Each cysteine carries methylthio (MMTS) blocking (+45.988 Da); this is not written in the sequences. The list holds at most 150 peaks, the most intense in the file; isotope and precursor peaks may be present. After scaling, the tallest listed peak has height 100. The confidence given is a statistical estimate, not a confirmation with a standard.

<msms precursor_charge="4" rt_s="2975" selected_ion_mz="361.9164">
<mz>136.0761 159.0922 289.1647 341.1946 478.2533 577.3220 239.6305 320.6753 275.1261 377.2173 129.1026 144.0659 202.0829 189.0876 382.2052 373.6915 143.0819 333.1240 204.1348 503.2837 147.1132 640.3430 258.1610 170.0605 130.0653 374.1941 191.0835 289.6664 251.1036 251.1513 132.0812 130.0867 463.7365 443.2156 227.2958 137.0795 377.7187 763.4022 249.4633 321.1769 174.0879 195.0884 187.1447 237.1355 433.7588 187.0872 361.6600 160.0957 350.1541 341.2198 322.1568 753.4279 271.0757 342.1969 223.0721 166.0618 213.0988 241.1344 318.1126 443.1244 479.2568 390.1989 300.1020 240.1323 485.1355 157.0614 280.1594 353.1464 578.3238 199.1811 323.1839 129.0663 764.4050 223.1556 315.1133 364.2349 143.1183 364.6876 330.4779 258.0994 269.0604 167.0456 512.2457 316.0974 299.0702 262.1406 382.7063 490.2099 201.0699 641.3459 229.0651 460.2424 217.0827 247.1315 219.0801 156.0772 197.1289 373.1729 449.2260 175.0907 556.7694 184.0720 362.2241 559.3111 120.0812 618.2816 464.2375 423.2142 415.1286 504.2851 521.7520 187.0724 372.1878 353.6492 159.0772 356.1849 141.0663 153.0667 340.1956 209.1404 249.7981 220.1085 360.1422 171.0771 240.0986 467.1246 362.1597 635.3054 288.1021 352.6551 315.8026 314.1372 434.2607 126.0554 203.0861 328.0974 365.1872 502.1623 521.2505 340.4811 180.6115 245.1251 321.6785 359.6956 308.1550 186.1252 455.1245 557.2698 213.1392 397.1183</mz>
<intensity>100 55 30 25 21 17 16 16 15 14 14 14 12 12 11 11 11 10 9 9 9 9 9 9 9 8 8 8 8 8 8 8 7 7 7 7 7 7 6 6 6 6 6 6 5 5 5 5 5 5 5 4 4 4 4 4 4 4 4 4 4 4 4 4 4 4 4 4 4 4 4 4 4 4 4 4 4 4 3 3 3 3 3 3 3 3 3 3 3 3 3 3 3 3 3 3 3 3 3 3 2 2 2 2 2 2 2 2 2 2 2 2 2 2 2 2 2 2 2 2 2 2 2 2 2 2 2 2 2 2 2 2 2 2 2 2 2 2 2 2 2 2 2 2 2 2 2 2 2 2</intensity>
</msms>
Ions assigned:
* 147.1132 = y(1) +K
* 204.1348 = y(2) +G
* 341.1946 = y(3) +H
* 478.2533 = y(4) +H
* 239.6305 = y(4)++
* 577.3220 = y(5) +V
* 289.1647 = y(5)++
* 763.4022 = y(6) +W
* 382.2052 = y(6)++
* 463.7365 = y(7)++ +Y
* 521.2505 = y(8)++ +D
* 556.7694 = y(9)++ +A
* 202.0829 = b(2) +NS
* 333.1240 = b(3) +M
* 129.1026 = y(1)-H2O
* 130.0867 = y(1)-NH3
* 186.1252 = y(2)-H2O
* 323.1839 = y(3)-H2O
* 460.2424 = y(4)-H2O
* 373.6915 = y(6)-NH3++
* 512.2457 = y(8)-H2O++
* 184.0720 = b(2)-H2O
* 315.1133 = b(3)-H2O
* 316.0974 = b(3)-NH3
* 502.1623 = b(5)-NH3
* 174.0879 = a(2)
* 159.0772 = int(AD-CO)
* 175.0907 = int(MA-CO)
* 187.0724 = int(AD)
* 191.0835 = int(SM-CO)
* 195.0884 = int(HG)
* 201.0699 = int(SM-H2O)
* 203.0861 = int(MA)
* 209.1404 = int(VH-CO)
* 219.0801 = int(SM)
* 237.1355 = int(VH)
* 247.1315 = int(HH-CO)
* 275.1261 = int(HH)
* 318.1126 = int(MAD)
* 322.1568 = int(YW-CO)
* 350.1541 = int(YW)
* 374.1941 = int(VHH)
* 423.2142 = int(WVH)
* 136.0761 = Imm-Y
* 159.0922 = Imm-W
* 137.0795 = Imm-Y isotope
* 160.0957 = Imm-W isotope
* 240.1323 = y(4)++ isotope
* 289.6664 = y(5)++ isotope
* 342.1969 = y(3) isotope
* 382.7063 = y(6)++ isotope
* 464.2375 = y(7)++ isotope
* 479.2568 = y(4) isotope
* 521.7520 = y(8)++ isotope
* 557.2698 = y(9)++ isotope
* 578.3238 = y(5) isotope
* 764.4050 = y(6) isotope
Candidate peptides: {"NSMADYWVHHGK": "99%"}
Modifications: none
Monoisotopic mass: 1443.6354 Da
Intensity explained: 58%
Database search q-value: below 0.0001
Order not fixed by the main ion series: N1-S2

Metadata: Organism: Arabidopsis thaliana. Recorded for this sample: strain: Col-0; material: seedlings, 7-day-old; extract: streptavidin pull-down of biotinylated proteins, on-bead trypsin digest. Enzyme used for proteolysis: trypsin. Precursors were fragmented using HCD; instrument: Orbitrap Exploris 480.